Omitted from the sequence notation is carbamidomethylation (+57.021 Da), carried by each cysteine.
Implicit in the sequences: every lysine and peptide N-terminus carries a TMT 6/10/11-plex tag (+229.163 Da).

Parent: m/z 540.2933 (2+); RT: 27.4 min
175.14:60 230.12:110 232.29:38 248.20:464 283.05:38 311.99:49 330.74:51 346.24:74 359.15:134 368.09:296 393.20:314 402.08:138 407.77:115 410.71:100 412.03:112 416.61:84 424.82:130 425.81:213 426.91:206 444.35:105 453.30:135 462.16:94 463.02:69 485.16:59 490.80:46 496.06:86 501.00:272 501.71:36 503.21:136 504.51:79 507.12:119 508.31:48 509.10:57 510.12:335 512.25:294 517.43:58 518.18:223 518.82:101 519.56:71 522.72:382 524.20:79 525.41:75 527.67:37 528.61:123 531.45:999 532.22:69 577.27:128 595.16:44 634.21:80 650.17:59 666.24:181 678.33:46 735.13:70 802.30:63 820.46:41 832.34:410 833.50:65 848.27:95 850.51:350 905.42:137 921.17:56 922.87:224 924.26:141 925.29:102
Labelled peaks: 531.45 [precursor-H2O 2+], 402.08 [y3 or a2], 905.42 [b6], 503.21 [y4], 453.30 [b6 2+], 359.15 [b1], 577.27 [b3], 175.14 [y1], 485.16 [y4-H2O], 678.33 [b4]
Match: EAM[Oxidation]TRAR
Confidence in the match: 0.55
Could also be: DDFAARR (confidence 0.05)
Precursor neutral mass: 1078.572 Da

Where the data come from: Sample from Homo sapiens. Sample details: material: bronchoalveolar lavage fluid supernatant; mixed groups: active TB pretreatment and end of treatment in one TMT set; extract: albumin and IgG depleted, C18 StageTip fractionated peptides; fraction: fraction 4. enzyme=trypsin. The spectra come from Orbitrap Fusion Lumos, and fragmentation was by CID. Expect fragment mass errors of up to 0.5 m/z.